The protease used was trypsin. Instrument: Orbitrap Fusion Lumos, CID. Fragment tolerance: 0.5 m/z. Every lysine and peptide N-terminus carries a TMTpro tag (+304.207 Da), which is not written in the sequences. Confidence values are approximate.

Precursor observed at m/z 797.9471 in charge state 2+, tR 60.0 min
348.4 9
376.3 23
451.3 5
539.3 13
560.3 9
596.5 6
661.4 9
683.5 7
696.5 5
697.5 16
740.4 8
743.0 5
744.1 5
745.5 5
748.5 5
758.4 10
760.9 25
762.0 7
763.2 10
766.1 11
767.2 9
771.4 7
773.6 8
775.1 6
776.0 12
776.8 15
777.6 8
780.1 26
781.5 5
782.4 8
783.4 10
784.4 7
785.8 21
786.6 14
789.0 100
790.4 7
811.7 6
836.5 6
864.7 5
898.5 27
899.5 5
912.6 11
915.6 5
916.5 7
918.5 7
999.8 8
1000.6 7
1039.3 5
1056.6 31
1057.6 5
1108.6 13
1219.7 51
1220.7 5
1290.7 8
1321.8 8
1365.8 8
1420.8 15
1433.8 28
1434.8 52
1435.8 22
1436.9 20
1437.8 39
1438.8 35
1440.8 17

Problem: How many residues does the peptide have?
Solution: The peptide has 12 residues.

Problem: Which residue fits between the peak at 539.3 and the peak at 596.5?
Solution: Peak-to-peak difference 57.2; matches glycine (G), residue mass 57.0.

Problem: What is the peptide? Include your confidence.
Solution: AYGSTNPINVVR [99%]

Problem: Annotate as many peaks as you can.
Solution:
mz,ion
789.0,prec-H2O²⁺
1219.7,y11
1056.6,y10
898.5,b6
376.3,b1
697.5,y6
1420.8,b11
1108.6,b8
539.3,b2
912.6,y8
999.8,y9
1321.8,b10
1000.6,y9 13C
683.5,b4
596.5,b3
1220.7,y11 13C
899.5,b6 13C
1057.6,y10 13C

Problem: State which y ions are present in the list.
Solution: y6, y8, y9, y10 and y11.

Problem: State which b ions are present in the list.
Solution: b1, b2, b3, b4, b6, b8, b10 and b11.